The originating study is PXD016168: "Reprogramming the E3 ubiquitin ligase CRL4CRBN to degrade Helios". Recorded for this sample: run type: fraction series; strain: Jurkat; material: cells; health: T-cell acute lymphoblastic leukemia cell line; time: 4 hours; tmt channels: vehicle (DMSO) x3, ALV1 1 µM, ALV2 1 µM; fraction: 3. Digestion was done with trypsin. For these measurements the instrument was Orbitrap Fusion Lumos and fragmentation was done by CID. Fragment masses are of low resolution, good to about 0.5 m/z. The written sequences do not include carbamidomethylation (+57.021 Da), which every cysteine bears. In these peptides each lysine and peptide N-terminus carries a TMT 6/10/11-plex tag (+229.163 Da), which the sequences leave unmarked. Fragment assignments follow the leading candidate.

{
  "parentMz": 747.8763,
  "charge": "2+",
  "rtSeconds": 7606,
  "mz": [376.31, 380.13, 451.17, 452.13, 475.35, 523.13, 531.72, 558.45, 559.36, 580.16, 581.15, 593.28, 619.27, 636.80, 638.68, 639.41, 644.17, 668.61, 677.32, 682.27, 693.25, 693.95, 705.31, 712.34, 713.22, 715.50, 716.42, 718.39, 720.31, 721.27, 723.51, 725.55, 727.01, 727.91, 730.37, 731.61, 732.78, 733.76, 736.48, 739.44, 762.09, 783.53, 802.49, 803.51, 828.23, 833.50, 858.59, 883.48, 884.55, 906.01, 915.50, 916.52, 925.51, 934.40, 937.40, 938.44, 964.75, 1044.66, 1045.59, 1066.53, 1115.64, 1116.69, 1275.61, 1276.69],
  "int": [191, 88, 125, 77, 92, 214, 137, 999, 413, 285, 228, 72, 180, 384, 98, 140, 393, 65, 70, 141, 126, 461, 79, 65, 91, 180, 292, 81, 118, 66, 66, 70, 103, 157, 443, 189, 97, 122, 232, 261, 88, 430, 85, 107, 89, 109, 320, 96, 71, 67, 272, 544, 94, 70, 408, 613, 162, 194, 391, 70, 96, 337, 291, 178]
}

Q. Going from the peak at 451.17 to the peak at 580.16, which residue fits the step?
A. The peaks are 128.99 apart, matching glutamate (E) with residue mass 129.04.

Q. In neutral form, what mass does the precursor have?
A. The value is 1493.738 Da, the product of (m/z − 1.00728) and 2.

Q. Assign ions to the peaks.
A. [(380.13, "y3"), (451.17, "y4"), (580.16, "y5"), (693.25, "y6"), (937.40, "y8"), (558.45, "b3"), (802.49, "b5"), (915.50, "b6"), (1044.66, "b7"), (1115.64, "b8"), (1275.61, "b9"), (559.36, "b3 M+1"), (1276.69, "b9 M+1")]

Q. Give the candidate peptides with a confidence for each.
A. SLQPFLEACSN
Estimated confidence: very strong

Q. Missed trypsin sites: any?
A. It has none.

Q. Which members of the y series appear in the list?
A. y3, y4, y5, y6 and y8.